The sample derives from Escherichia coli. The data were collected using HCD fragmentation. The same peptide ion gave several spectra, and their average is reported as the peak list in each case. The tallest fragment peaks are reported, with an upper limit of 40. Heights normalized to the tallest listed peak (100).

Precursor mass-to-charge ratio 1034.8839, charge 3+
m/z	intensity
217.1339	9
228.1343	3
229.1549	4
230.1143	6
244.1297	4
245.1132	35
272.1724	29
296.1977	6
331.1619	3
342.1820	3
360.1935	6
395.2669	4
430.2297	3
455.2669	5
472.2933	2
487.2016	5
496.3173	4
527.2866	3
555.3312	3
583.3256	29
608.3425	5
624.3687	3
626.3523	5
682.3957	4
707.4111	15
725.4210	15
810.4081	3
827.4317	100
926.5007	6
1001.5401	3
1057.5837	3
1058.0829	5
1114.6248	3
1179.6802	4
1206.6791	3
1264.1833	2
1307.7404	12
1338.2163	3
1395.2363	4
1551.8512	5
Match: TVIN[Deamidated]FDNAIIAAGSRPIQLPFIPHEDPR - tentative / TVINFDN[Deamidated]AIIAAGSRPIQLPFIPHEDPR - doubtful
Positional isomers that this scan does not fully resolve.
Fragment matches for the first candidate:
m/z 272.1724: y2
m/z 296.1977: b3-H2O
m/z 1551.8512: prec^2
m/z 1058.0829: y19^2 isotope
m/z 1395.2363: y25^2
m/z 1206.6791: y22^2
m/z 1057.5837: y19^2
m/z 1264.1833: y23^2